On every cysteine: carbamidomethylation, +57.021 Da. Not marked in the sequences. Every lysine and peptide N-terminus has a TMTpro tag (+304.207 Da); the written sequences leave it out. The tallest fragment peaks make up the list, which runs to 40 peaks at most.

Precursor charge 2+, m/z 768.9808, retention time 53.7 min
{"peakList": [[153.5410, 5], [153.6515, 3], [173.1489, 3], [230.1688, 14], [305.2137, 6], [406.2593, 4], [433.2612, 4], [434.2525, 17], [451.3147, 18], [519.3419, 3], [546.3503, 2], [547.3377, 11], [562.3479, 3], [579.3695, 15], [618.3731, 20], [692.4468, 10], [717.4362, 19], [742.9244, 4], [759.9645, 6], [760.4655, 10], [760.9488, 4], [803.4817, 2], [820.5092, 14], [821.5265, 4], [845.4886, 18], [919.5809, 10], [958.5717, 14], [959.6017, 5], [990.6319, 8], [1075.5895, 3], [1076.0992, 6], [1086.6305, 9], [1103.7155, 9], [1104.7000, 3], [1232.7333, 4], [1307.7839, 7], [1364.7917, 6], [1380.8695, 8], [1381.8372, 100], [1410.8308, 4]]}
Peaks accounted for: 305.2137 intact tag, 406.2593 a1+, 434.2525 b1+, 451.3147 y1+, 519.3419 a2+, 547.3377 b2+, 562.3479 y2-NH3+, 579.3695 y2+, 618.3731 b3+, 692.4468 y3+, 717.4362 b4+, 759.9645 prec-H2O++, 760.4655 prec-NH3++, 803.4817 y4-NH3+, 820.5092 y4+, 845.4886 b5+, 919.5809 y5+, 958.5717 b6+, 990.6319 y6+, 1086.6305 b7+, 1103.7155 y7+
Potential peptides:
1. ELAVQIQK [99%]
Precursor mass error: -4.0 ppm
Bonds covered: 7 of 7
Precursor neutral mass: 1535.947 Da

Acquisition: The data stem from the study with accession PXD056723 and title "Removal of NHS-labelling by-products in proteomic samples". Species listed for the study: Homo sapiens and Bos taurus. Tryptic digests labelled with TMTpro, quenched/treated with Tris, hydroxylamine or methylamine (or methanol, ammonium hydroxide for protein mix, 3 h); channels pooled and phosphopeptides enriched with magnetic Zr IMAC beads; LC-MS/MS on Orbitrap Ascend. Conditions of this sample: strain: Expi293; material: cell line tryptic peptides; treatment: Tris quench. Digestion was done with trypsin. Mass spectrometer Orbitrap Ascend, fragmentation HCD.